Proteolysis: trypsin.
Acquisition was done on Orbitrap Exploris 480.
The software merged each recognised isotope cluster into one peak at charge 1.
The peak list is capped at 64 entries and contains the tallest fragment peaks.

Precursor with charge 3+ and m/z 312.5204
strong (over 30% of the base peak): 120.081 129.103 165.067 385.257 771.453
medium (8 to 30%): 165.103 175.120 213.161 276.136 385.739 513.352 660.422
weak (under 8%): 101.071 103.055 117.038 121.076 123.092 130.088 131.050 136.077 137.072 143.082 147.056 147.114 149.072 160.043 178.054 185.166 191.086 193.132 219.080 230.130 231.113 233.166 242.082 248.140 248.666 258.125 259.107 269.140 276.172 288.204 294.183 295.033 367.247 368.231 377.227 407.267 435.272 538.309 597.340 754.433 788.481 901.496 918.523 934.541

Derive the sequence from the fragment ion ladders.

For precursor m/z 312.5204 and charge 3+: neutral mass 934.539 Da.

In the y series, reading runs from the C-terminus and begins at water plus a proton (19.018):
y1 175.120: +156.102 = R
y2 288.204: +113.084 = L/I
y3 385.257: +97.053 = P
y4 513.352: +128.095 = K
y5 660.422: +147.070 = F
y6 788.481: +128.059 = Q
How far from the last y ion to MH+? 147.07 = F

Peptide: FQFKPIR | calculated mass: 934.539 Da. The mass differences alone cannot distinguish L from I.

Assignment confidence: firm
Interpreted peaks: 175.120 [y1]; 288.204 [y2]; 385.257 [y3]; 193.132 [y3++]; 513.352 [y4]; 660.422 [y5]; 788.481 [y6]; 276.136 [b2]; 367.247 [y3-H2O]; 368.231 [y3-NH3]; 248.666 [y4-NH3++]; 771.453 [y6-NH3]; 258.125 [b2-H2O]; 259.107 [b2-NH3]; 248.140 [a2]; 276.172 [internal FK]; 101.071 [imm. Q]; 120.081 [imm. F]